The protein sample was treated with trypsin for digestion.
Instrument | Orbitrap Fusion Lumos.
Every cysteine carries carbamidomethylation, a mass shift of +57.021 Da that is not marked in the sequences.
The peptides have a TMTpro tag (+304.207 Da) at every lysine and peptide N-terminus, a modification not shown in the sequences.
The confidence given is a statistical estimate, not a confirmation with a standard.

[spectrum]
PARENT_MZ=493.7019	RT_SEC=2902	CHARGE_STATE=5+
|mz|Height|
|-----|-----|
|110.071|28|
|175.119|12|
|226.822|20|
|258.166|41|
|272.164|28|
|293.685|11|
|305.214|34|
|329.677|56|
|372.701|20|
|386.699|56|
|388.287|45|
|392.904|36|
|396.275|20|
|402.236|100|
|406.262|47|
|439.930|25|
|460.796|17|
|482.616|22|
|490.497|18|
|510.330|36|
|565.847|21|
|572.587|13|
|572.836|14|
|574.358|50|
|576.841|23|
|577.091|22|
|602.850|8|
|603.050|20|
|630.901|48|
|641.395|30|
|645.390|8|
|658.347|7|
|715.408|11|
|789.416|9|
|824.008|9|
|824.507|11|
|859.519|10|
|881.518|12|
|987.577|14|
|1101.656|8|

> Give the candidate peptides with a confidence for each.
1. THDNKLQVEAIKR (prob. 0.99)

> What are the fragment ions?
110.071 [immonium H]; 175.119 [y1]; 272.164 [b2++]; 305.214 [cleaved tag]; 329.677 [b3++]; 386.699 [b4++]; 396.275 [y4++]; 402.236 [b5+++]; 406.262 [b1]; 439.930 [b6+++]; 460.796 [y5++]; 482.616 [b7+++]; 510.330 [y6++]; 565.847 [y7-NH3++]; 574.358 [y7++]; 602.850 [b5++]; 603.050 [y10+++]; 630.901 [y8++]; 641.395 [y11+++]; 658.347 [b3]

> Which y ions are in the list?
y1, y4, y5, y6, y7, y8, y10 and y11.

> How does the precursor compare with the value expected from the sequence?
From the calculated m/z, 493.7021, an error of -0.5 ppm follows.

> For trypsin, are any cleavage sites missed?
2: after K5 and K12.

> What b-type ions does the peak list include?
b1, b2, b3, b4, b5, b6 and b7.